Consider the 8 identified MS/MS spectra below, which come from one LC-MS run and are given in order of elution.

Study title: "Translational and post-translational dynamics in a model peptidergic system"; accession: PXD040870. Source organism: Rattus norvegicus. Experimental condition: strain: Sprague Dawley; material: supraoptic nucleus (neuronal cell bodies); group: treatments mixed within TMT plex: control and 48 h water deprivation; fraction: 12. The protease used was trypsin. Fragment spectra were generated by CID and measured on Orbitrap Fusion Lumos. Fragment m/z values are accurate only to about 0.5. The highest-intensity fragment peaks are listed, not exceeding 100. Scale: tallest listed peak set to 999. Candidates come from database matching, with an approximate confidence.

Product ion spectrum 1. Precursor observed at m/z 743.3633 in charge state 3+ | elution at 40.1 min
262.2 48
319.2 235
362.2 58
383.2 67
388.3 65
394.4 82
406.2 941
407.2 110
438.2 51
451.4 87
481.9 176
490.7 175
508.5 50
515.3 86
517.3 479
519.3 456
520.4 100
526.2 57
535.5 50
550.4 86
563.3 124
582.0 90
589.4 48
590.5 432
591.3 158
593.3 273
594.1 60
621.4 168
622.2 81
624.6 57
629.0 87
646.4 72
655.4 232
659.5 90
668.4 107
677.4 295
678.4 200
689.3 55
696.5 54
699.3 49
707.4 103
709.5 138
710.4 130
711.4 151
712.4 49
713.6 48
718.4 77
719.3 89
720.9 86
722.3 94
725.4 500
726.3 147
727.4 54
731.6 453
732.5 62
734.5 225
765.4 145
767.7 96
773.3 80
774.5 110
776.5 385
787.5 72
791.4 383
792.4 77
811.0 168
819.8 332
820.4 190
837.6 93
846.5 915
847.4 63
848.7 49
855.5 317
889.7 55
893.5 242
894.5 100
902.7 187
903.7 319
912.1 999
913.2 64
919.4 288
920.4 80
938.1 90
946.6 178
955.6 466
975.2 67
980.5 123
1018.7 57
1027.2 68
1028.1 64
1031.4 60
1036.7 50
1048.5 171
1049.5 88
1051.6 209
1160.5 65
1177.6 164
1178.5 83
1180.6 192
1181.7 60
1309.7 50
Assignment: (tmtpro)-GSTAGSQSAEEQNSALSGSR
ID confidence: confident
Matched intensity: 62%
Residues whose order the peaks leave open: S2-T3, G5-S6, S19-R20
Identified fragments:
262.2 → y2
319.2 → y3
362.2 → b1
388.3 → y4-H2O
406.2 → y4
407.2 → y4 13C
519.3 → y5
520.4 → y5 13C
550.4 → b3
582.0 → b10-H2O²⁺
589.4 → y11²⁺
590.5 → y6
591.3 → y6 13C
621.4 → b4
622.2 → b4 13C
646.4 → b11-H2O²⁺
655.4 → b11²⁺
668.4 → y13²⁺
677.4 → y7
719.3 → b12²⁺
765.4 → b6
773.3 → y8-H2O
776.5 → b13²⁺
791.4 → y8
792.4 → y8 13C
811.0 → b14-H2O²⁺
819.8 → b14²⁺
846.5 → b15-H2O²⁺
855.5 → b15²⁺
893.5 → b7
894.5 → b7 13C
912.1 → b16²⁺
919.4 → y9
920.4 → y9 13C
946.6 → b17-H2O²⁺
955.6 → b17²⁺
975.2 → b18-H2O²⁺
980.5 → b8
1018.7 → b19-H2O²⁺
1048.5 → y10
1049.5 → y10 13C
1051.6 → b9
1160.5 → y11-NH3
1177.6 → y11
1178.5 → y11 13C
1180.6 → b10
1181.7 → b10 13C
1309.7 → b11

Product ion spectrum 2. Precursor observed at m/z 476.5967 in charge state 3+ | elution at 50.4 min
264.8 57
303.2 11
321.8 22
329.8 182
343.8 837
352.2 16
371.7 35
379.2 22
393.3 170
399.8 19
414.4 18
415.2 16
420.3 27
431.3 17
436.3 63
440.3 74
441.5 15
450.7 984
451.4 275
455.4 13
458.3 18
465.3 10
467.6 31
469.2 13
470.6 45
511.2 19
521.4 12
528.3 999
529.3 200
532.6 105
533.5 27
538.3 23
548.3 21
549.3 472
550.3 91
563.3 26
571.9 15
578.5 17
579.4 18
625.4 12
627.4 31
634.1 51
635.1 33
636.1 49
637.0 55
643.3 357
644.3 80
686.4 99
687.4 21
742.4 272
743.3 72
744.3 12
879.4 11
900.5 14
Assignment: (tmtpro)-MLHVDPQQR
ID confidence: confident
Matched intensity: 81%
Residues whose order the peaks leave open: P6-Q7
Identified fragments:
264.8 → y4²⁺
343.8 → b3²⁺
371.7 → y6²⁺
393.3 → b4²⁺
436.3 → b1
440.3 → y7²⁺
450.7 → b5²⁺
470.6 → precursor-H2O³⁺
528.3 → y4
529.3 → y4 13C
549.3 → b2
550.3 → b2 13C
563.3 → b7²⁺
627.4 → b8²⁺
643.3 → y5
644.3 → y5 13C
686.4 → b3
687.4 → b3 13C
742.4 → y6
743.3 → y6 13C
879.4 → y7
900.5 → b5

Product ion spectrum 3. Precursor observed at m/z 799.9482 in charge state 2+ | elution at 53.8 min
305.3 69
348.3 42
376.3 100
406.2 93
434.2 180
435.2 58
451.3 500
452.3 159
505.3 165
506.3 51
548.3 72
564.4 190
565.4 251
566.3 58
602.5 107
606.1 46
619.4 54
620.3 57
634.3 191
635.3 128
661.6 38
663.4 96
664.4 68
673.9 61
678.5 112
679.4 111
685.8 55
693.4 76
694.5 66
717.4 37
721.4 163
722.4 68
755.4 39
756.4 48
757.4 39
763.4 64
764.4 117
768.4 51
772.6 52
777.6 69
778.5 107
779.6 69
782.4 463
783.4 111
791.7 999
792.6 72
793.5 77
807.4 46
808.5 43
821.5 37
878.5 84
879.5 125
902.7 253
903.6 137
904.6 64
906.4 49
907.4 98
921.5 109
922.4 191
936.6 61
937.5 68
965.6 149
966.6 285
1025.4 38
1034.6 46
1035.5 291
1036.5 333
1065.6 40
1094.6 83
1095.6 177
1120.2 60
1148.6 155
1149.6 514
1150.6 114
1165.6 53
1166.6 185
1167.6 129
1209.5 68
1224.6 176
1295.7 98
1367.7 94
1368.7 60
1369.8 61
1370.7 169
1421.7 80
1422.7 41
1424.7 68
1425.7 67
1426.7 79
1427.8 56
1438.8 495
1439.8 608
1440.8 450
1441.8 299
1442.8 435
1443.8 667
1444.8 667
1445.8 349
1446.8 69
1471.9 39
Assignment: (tmtpro)-AEESGQELK(tmtpro)
ID confidence: confident
Matched intensity: 20%
Residues whose order the peaks leave open: none
Identified fragments:
348.3 → a1
376.3 → b1
434.2 → y1-NH3
435.2 → y1-NH3 13C
451.3 → y1
452.3 → y1 13C
505.3 → b2
506.3 → b2 13C
564.4 → y2
634.3 → b3
693.4 → y3
721.4 → b4
722.4 → b4 13C
778.5 → b5
779.6 → b5 13C
821.5 → y4
878.5 → y5
906.4 → b6
965.6 → y6
1035.5 → b7
1094.6 → y7
1148.6 → b8

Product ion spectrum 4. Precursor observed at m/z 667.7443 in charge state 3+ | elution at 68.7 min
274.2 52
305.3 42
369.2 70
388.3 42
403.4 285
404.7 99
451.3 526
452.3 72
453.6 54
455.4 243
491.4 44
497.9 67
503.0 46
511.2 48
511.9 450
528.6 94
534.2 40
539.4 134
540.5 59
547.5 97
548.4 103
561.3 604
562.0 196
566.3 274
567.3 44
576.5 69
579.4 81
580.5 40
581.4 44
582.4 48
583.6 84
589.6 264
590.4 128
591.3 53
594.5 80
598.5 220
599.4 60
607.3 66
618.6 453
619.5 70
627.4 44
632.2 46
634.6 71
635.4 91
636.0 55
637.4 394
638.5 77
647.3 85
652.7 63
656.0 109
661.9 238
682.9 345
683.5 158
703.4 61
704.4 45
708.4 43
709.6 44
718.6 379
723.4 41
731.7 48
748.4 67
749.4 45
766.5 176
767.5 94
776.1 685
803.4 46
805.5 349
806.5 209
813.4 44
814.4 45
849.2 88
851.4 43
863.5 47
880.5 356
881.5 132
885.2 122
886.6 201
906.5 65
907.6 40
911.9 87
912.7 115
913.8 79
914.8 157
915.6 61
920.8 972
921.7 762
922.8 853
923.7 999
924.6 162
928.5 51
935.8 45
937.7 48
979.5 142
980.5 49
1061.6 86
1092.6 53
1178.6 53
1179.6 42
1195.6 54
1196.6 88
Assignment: (tmtpro)-K(tmtpro)ATLVNEADK(tmtpro)
ID confidence: confident
Matched intensity: 39%
Residues whose order the peaks leave open: K1-A2
Identified fragments:
404.7 → b2²⁺
451.3 → y1
452.3 → y1 13C
455.4 → b3²⁺
511.9 → b4²⁺
548.4 → y2-H2O
561.3 → b5²⁺
566.3 → y2
567.3 → y2 13C
618.6 → b6²⁺
637.4 → y3
638.5 → y3 13C
661.9 → precursor-H2O³⁺
682.9 → b7²⁺
718.6 → b8²⁺
748.4 → y4-H2O
766.5 → y4
767.5 → y4 13C
776.1 → b9²⁺
863.5 → y5-NH3
880.5 → y5
881.5 → y5 13C
979.5 → y6
980.5 → y6 13C
1092.6 → y7

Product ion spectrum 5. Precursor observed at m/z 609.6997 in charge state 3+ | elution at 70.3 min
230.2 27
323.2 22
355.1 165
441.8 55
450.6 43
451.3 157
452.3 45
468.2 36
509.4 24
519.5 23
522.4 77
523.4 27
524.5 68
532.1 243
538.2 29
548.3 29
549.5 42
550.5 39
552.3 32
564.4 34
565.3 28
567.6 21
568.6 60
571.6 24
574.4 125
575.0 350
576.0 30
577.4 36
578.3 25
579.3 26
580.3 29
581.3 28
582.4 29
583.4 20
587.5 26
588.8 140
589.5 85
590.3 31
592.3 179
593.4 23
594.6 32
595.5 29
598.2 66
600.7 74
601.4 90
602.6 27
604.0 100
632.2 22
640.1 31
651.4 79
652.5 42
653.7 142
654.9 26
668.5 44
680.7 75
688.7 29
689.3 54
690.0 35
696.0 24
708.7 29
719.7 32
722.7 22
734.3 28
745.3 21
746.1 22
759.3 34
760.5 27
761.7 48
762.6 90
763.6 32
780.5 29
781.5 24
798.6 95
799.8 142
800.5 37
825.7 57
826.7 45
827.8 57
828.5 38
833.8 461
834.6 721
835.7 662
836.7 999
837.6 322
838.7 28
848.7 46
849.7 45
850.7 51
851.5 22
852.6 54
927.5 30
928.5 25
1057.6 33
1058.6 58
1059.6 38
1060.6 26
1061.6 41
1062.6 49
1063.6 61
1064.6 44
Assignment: (tmtpro)-YK(tmtpro)FEEAK(tmtpro)
ID confidence: probable
Matched intensity: 11%
Residues whose order the peaks leave open: none
Identified fragments:
451.3 → y1
452.3 → y1 13C
468.2 → b1
522.4 → y2
523.4 → y2 13C
588.8 → b4²⁺
604.0 → precursor-H2O³⁺
651.4 → y3
652.5 → y3 13C
653.7 → b5²⁺
780.5 → y4
927.5 → y5

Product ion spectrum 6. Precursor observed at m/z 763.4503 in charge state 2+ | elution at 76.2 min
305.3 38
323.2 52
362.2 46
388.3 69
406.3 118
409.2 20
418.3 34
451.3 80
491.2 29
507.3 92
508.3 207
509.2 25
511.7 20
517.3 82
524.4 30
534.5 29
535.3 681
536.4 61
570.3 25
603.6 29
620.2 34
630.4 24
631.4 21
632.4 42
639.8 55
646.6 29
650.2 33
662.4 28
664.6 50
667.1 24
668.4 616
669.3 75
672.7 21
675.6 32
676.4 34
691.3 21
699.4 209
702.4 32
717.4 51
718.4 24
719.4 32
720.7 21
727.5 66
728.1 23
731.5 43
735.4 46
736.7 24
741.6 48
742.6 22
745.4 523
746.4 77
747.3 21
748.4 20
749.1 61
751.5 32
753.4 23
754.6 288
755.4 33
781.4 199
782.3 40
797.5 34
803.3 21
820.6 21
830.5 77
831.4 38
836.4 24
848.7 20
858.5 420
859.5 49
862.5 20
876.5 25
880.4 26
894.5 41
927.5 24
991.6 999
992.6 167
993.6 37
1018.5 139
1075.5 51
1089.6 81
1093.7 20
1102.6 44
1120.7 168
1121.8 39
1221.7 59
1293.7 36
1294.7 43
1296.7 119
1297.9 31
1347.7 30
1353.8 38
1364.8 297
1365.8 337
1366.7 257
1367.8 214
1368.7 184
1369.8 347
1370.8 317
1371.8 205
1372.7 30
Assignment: (tmtpro)-TEPLIC(cam)GK(tmtpro)
ID confidence: confident
Matched intensity: 55%
Residues whose order the peaks leave open: none
Identified fragments:
406.3 → b1
451.3 → y1
507.3 → a2
508.3 → y2
509.2 → y2 13C
517.3 → b2-H2O
535.3 → b2
536.4 → b2 13C
632.4 → b3
668.4 → y3
669.3 → y3 13C
717.4 → a4
727.5 → b4-H2O
745.4 → b4
746.4 → b4 13C
754.6 → precursor-H2O²⁺
781.4 → y4
782.3 → y4 13C
830.5 → a5
858.5 → b5
859.5 → b5 13C
876.5 → y5-H2O
894.5 → y5
991.6 → y6
992.6 → y6 13C
1018.5 → b6
1075.5 → b7
1102.6 → y7-H2O
1120.7 → y7
1121.8 → y7 13C

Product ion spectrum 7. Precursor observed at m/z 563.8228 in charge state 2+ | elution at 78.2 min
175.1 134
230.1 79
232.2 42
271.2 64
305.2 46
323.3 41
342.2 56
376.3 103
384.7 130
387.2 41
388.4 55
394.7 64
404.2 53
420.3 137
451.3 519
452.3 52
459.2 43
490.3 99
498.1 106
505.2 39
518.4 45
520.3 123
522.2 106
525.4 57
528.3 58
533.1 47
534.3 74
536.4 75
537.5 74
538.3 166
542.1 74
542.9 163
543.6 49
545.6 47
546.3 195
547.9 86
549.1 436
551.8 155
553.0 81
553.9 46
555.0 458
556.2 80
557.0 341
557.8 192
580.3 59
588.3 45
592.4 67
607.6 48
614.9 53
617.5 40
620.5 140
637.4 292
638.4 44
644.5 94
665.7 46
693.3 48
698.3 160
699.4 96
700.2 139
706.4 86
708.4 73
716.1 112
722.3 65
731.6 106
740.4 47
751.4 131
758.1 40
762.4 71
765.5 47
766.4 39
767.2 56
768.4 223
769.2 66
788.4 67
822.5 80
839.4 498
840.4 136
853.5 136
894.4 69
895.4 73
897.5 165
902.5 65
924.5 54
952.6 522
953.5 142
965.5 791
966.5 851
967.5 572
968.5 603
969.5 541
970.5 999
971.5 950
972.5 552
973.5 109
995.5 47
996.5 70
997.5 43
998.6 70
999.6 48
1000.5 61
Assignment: (tmtpro)-ANFMAIR
ID confidence: probable
Matched intensity: 19%
Residues whose order the peaks leave open: N2-M4
Identified fragments:
175.1 → y1
271.2 → y2-NH3
342.2 → y3-NH3
376.3 → b1
490.3 → b2 or y4
555.0 → precursor-H2O²⁺
637.4 → y5 or b3
740.4 → a4
751.4 → y6
768.4 → b4
769.2 → b4 13C
822.5 → b5-NH3
839.4 → b5
840.4 → b5 13C
924.5 → a6
952.6 → b6
953.5 → b6 13C

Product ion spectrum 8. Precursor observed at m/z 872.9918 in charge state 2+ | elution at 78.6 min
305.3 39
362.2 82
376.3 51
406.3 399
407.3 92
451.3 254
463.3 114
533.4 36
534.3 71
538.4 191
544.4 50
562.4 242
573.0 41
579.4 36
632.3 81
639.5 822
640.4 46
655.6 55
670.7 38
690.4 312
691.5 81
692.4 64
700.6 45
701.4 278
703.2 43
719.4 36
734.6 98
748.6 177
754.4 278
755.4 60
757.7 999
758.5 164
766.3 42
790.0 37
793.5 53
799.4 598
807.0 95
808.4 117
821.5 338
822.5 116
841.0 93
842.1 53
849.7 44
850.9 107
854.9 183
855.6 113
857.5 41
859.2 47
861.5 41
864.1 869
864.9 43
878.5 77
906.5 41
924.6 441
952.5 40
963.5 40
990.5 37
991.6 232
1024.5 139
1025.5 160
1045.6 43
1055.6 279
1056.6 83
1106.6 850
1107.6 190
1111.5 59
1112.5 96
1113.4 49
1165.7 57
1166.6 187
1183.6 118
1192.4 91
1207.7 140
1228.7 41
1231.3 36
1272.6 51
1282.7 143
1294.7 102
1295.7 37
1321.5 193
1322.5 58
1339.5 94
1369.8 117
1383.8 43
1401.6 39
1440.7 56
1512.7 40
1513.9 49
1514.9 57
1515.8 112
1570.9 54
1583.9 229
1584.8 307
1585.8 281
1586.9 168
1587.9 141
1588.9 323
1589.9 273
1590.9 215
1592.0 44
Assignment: (tmtpro)-GTVQMGLDTSK(tmtpro)
ID confidence: confident
Matched intensity: 46%
Residues whose order the peaks leave open: none
Identified fragments:
362.2 → b1
451.3 → y1
463.3 → b2
534.3 → a3
538.4 → y2
544.4 → b3-H2O
562.4 → b3
639.5 → y3
640.4 → y3 13C
690.4 → b4
691.5 → b4 13C
754.4 → y4
755.4 → y4 13C
793.5 → a5
821.5 → b5
822.5 → b5 13C
861.5 → b6-NH3
864.1 → precursor-H2O²⁺
878.5 → b6
906.5 → y6-H2O
924.6 → y6
991.6 → b7
1055.6 → y7
1056.6 → y7 13C
1106.6 → b8
1107.6 → b8 13C
1165.7 → y8-H2O
1166.6 → y8-NH3
1183.6 → y8
1207.7 → b9
1282.7 → y9
1294.7 → b10
1295.7 → b10 13C
1383.8 → y10